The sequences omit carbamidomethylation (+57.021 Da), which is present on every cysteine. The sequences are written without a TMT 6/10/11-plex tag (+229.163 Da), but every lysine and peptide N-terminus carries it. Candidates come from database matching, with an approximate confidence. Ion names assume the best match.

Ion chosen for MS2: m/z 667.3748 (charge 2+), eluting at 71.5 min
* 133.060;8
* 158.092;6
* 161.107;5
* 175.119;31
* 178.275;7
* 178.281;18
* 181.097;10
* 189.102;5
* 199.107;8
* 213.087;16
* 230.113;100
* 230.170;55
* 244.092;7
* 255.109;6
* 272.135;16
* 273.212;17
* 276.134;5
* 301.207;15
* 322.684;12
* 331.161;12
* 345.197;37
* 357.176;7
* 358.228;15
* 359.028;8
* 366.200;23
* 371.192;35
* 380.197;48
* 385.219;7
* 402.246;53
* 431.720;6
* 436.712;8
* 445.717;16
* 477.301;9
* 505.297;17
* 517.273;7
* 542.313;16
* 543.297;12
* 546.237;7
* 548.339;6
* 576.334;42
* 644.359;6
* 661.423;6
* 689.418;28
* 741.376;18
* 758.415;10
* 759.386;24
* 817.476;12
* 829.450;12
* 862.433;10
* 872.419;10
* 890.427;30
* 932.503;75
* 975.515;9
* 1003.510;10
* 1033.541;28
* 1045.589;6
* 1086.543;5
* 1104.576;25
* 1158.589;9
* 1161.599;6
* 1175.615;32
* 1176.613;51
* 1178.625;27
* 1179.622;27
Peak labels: 175.119 = y1 | 402.246 = y3 | 517.273 = y4 | 758.415 = y6 | 829.450 = y7 | 1033.541 = y9 | 301.207 = b1 | 358.228 = b2 | 505.297 = b3 | 576.334 = b4 | 689.418 = b5 | 817.476 = b6 | 932.503 = b7 | 1045.589 = b8 | 158.092 = y1-17 | 272.135 = y2-17 | 385.219 = y3-17 | 273.212 = a1 | 477.301 = a3 | 548.339 = a4 | 661.423 = a5 | 276.134 = internal GFA | 357.176 = internal LQD | 230.170 = cleaved tag
Proposed peptide: AGFALQDINR
Confidence: high, 99%
Other candidates: none
Modifications: only the fixed ones
Molecular formula: C56[13C]4H97N16[15N]O17
Monoisotopic mass: 1332.7353 Da
Mass error: -0.2 ppm
Specificity: one end was not made by the enzyme
Order not shown by the fragments: none

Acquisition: The study covers Canis lupus familiaris and Angiostrongylus vasorum. Conditions of this sample: material: serum; health: healthy; tmt channels: Angiostrongylus vasorum ESP-treated and PBS control, 5 dogs each; extract: post-polymer N-terminal peptides (TAILS). The digest was prepared with trypsin. Recorded with HCD fragmentation (instrument: Orbitrap Fusion Lumos).